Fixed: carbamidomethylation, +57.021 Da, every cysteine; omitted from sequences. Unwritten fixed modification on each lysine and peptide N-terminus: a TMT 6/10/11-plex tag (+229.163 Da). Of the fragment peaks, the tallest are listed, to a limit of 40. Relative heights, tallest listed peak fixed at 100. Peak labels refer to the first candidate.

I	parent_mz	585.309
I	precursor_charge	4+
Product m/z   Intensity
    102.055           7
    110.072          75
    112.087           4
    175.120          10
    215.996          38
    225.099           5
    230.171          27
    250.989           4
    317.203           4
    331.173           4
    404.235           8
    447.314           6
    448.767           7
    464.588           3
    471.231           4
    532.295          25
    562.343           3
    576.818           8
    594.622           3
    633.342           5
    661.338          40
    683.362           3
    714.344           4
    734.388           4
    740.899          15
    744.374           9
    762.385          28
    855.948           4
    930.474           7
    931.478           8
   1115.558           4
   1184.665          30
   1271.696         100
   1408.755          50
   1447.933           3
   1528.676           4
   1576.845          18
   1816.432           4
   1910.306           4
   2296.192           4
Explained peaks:
* 102.055 = immonium E
* 110.072 = immonium H
* 112.087 = immonium R-NH3
* 225.099 = HS internal
* 230.171 = cleaved tag
* 317.203 = b1
* 404.235 = b2
* 447.314 = y2
* 532.295 = b3
* 562.343 = y3
* 633.342 = a4
* 661.338 = b4
* 734.388 = a5
* 744.374 = b5-H2O
* 762.385 = b5
* 930.474 = b7
* 931.478 = b7 iso1
* 1184.665 = y9
* 1271.696 = y10
* 1408.755 = y11
* 1576.845 = y13
Best hit: SSQETPAHSSGQPPRDAK
ID confidence: very strong, 99%
Formula: C92[13C]8H162N28[15N]2O34
Monoisotopic mass: 2337.2079 Da
Matched intensity: 78%
Backbone bonds with an ion: 10 of 17
Protein match: SWI/SNF-related matrix-associated actin-dependent regulator of chromatin subfamily A-like protein 1 (SMARCAL1, Q9NZC9)
Location: 172-189
Measured neutral mass: 2337.207 Da

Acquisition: Sample source (organism): Homo sapiens. Conditions of this sample: strain: iPSC line with NKX2-1 GFP and SFTPC tdTomato reporters; material: iPSC-derived alveolar epithelial type 2 cells; genotype: doxycycline-inducible KRAS G12D in AAVS1; extract: whole proteome; tmt mix: doxycycline vs vehicle. Proteins were proteolysed with trypsin. Acquisition was done on Q Exactive HF-X. Where isotope peaks gave a fragment's charge, it was converted to its singly charged m/z.